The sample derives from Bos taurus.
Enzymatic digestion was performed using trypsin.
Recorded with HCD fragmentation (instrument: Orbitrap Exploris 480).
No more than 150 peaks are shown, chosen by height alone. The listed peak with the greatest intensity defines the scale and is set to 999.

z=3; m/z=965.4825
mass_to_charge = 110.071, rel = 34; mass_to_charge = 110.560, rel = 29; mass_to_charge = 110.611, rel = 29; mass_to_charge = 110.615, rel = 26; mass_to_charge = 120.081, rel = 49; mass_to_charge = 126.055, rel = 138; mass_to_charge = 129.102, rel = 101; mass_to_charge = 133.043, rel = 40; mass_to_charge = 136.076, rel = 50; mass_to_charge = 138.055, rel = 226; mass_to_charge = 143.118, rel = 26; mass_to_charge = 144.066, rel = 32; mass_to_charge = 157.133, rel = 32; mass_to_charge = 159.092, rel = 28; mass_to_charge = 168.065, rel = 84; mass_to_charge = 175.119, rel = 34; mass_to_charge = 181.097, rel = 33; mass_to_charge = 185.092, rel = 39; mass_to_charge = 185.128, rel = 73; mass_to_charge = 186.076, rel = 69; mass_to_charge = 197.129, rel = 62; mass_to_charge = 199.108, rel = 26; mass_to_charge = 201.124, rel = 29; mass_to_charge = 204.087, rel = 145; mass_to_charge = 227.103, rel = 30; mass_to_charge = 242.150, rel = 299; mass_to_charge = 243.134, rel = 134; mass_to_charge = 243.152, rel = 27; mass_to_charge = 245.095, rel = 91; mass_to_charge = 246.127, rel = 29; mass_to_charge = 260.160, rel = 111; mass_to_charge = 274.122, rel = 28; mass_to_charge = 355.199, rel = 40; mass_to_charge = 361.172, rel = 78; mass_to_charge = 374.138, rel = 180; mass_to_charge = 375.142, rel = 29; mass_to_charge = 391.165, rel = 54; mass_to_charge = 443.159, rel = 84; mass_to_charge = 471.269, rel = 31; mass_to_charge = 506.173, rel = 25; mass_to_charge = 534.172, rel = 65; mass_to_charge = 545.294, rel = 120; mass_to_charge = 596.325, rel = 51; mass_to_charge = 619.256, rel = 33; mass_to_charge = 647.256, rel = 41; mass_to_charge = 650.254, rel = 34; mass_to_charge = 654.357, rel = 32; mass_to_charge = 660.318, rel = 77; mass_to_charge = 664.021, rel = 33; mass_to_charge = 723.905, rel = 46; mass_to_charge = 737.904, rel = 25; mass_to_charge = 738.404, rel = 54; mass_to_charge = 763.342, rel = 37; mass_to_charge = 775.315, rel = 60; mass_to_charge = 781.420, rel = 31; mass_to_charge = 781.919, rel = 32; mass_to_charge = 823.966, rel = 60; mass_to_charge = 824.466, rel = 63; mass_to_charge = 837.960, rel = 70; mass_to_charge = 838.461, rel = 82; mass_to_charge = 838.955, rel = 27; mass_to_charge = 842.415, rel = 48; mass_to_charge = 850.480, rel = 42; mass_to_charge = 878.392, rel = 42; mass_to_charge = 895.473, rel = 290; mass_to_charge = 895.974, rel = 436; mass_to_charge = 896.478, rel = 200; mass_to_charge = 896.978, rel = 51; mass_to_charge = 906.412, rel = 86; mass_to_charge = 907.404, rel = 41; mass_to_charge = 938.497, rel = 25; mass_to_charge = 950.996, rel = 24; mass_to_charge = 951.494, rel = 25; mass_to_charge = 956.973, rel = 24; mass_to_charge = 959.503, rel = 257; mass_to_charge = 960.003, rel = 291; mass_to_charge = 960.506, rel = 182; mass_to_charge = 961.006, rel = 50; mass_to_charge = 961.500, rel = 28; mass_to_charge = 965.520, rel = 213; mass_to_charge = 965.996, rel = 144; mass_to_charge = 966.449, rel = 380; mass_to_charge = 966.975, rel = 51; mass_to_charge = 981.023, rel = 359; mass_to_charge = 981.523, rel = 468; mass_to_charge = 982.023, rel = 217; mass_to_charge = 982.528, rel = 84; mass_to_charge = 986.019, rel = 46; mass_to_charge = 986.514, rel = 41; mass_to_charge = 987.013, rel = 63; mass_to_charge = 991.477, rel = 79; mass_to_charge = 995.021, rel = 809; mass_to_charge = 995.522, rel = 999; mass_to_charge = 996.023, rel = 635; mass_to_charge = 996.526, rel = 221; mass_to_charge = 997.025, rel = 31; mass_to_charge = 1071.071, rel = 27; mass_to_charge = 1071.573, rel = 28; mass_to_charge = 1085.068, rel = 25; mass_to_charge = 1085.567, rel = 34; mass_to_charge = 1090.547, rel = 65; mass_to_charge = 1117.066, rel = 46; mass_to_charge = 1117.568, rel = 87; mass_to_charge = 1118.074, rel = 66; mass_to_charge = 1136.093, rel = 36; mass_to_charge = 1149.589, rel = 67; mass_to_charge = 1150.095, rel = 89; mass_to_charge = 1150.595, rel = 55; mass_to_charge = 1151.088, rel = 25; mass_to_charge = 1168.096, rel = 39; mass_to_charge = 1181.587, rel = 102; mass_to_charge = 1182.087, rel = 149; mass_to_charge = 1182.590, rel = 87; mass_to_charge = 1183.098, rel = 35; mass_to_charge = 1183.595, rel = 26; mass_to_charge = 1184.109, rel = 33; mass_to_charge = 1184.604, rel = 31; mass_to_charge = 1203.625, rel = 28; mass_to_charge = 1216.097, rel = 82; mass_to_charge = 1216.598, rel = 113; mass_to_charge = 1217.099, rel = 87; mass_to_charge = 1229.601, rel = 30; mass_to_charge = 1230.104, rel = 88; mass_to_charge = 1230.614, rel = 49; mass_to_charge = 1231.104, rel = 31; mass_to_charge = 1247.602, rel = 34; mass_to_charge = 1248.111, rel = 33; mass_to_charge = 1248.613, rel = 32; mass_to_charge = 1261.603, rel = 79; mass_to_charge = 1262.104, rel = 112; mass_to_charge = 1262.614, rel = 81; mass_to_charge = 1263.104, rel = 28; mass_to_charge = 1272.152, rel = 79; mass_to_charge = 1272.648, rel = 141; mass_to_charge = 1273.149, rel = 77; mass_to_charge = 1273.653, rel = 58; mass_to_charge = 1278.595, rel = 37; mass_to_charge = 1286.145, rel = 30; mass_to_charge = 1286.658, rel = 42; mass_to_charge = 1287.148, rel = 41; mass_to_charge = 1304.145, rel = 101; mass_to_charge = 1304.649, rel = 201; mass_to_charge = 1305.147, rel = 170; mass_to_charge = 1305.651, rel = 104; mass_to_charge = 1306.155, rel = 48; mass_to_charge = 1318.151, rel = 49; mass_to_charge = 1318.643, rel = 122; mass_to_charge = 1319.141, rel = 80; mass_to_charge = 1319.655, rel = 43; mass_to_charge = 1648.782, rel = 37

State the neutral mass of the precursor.
2893.426 Da, found by subtracting 1.00728 from the m/z and multiplying the difference by 3.

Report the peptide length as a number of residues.
Number of residues: 25.

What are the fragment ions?
y2 +QL at 260.16; y7 at 906.41; b4 at 471.27; b10++ at 596.33; b13++ +PSV at 737.90; b14++ +S at 781.42; b15++ +I at 837.96; b16++ +D at 895.47; b17++ +Q at 959.50; b18++ +A at 995.02; b20++ +PM(+15.99) at 1117.07; b21++ +E at 1181.59; b22++ +C(+57.02) at 1261.60; b23++ +I at 1318.15; y2-H2O at 242.15; y2-NH3 at 243.13; y22-NH3++ at 1247.60; b2-NH3++ at 120.08; b17-NH3++ at 951.00; b18-H2O++ at 986.02; PM(+15.99)E internal at 374.14; PM(+15.99)EC(+57.02) internal at 534.17; PM(+15.99)EC(+57.02)I internal at 647.26; PM(+15.99)EC(+57.02)IQ internal at 775.32; imm. C(cam) at 133.04; y2-H2O isotope at 243.15; PM(+15.99)E internal isotope at 375.14; b14++ isotope at 781.92; b15++ isotope at 838.46; b15++ 2nd isotope at 838.96; b16++ isotope at 895.97; b16++ 2nd isotope at 896.48; b16++ 3rd isotope at 896.98; b17-NH3++ isotope at 951.49; b17++ isotope at 960.00; b17++ 2nd isotope at 960.51; b17++ 3rd isotope at 961.01; b18-H2O++ isotope at 986.51; b18-H2O++ 2nd isotope at 987.01; b18++ isotope at 995.52; b18++ 2nd isotope at 996.02; b18++ 3rd isotope at 996.53; b20++ isotope at 1117.57; b20++ 2nd isotope at 1118.07; b21++ isotope at 1182.09; b21++ 2nd isotope at 1182.59; b21++ 3rd isotope at 1183.10; y22-NH3++ isotope at 1248.11; y22-NH3++ 2nd isotope at 1248.61; b22++ isotope at 1262.10; b22++ 2nd isotope at 1262.61; b23++ isotope at 1318.64; b23++ 2nd isotope at 1319.14

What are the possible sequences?
- RVQSPPPLC(+57.02)RPSVSIDQAPM(+15.99)EC(+57.02)IQL - high, 98%